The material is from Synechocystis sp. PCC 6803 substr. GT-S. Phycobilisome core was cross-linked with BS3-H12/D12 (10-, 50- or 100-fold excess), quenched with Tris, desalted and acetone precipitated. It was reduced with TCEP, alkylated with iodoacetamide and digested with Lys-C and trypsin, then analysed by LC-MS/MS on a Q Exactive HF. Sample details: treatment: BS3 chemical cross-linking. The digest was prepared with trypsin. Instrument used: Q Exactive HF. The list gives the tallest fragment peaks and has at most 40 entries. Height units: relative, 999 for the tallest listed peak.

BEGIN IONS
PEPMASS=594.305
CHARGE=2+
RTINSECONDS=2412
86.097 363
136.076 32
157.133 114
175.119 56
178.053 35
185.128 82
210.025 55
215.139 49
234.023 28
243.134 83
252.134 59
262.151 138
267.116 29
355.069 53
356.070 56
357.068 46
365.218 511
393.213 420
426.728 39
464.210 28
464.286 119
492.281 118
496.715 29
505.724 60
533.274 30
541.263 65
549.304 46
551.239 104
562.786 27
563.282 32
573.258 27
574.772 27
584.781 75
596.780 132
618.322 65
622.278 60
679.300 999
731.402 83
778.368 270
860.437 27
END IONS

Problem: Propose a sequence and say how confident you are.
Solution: QPALVGASSDSR
Estimated probability: 0.99

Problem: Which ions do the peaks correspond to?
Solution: imm(L/I) at 86.097, int AL-CO at 157.133, y1+ at 175.119, int AL at 185.128, y2+ at 262.151, b4-NH3+ at 393.213, y4+ at 464.210, b5-NH3+ at 492.281, b6-NH3+ at 549.304, y5+ at 551.239, y6+ at 622.278, y7+ at 679.300, y8+ at 778.368